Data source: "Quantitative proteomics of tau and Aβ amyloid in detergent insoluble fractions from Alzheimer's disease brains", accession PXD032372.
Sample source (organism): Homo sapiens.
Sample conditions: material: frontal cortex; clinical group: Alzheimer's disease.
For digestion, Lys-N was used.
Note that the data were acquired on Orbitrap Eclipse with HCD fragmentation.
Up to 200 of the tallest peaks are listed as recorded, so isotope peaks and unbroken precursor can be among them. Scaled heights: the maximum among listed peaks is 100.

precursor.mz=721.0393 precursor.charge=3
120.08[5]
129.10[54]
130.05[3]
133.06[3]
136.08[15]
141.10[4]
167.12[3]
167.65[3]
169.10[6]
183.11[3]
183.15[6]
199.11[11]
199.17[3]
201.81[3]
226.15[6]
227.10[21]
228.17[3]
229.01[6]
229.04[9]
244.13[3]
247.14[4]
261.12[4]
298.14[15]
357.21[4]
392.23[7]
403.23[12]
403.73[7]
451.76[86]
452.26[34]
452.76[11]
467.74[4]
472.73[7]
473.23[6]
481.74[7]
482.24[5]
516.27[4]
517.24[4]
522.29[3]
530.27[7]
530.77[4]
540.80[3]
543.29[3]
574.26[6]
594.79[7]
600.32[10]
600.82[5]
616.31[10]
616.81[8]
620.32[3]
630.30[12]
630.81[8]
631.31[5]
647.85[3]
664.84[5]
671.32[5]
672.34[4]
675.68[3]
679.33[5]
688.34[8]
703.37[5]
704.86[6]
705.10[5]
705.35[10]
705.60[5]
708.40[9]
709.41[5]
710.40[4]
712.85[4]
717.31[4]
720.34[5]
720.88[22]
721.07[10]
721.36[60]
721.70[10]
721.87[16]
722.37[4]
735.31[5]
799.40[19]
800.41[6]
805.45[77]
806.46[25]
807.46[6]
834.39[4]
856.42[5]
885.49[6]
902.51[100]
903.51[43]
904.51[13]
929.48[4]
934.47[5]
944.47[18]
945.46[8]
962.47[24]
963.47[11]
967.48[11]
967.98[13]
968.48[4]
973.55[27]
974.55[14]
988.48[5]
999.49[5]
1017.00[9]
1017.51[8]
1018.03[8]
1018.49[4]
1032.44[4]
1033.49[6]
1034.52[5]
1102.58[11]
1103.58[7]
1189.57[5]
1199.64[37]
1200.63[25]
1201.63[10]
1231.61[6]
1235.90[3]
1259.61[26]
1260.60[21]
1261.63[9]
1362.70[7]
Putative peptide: KVEC[Carbamidomethyl]GPKYPEAPPSVRFVT, probability 99%
Modifications: carbamidomethylation on C4 | Chemical formula: C98H153N25O28S | Precursor error: -3.6 ppm | Intensity explained: 67% | Cleavages seen: 14 of 18 | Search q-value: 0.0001 | Observed mass: 2160.096 Da | Order not fixed by the main ion series: S14-V15, R16-T19
Matched peaks: 120.08 F immonium, 136.08 Y immonium, 141.10 internal AP-CO, 169.10 internal AP, 199.11 internal PE-CO, 226.15 internal PK, 227.10 internal PE, 228.17 b2, 247.14 internal FV, 261.12 internal YP, 298.14 internal PEA, 357.21 b3, 403.23 y7^2, 403.73 y7^2+i, 451.76 y8^2, 452.26 y8^2+i, 452.76 y8^2+2i, 472.73 b8-H2O^2, 473.23 b8-H2O^2+i, 481.74 b8^2, 482.24 b8^2+i, 517.24 b4, 522.29 y4, 530.27 b9^2, 530.77 b9^2+i, 543.29 y10-NH3^2, 574.26 b5, 594.79 b10^2, 600.32 y11^2, 600.82 y11^2+i, 630.30 b11^2, 630.81 b11^2+i, 631.31 b11^2+2i, 671.32 b6, 708.40 y6, 709.41 y6+i, 799.40 b7, 800.41 b7+i, 805.45 y7, 806.46 y7+i, 807.46 y7+2i, 885.49 y8-NH3, 902.51 y8, 903.51 y8+i, 904.51 y8+2i, 934.47 a8, 944.47 b8-H2O, 962.47 b8, 963.47 b8+i, 967.48 y17^2, 967.98 y17^2+i, 968.48 y17^2+2i, 973.55 y9, 974.55 y9+i, 1017.00 y18^2, 1017.51 y18^2+i, 1102.58 y10, 1103.58 y10+i, 1199.64 y11, 1231.61 a11, 1259.61 b11, 1260.60 b11+i, 1362.70 y12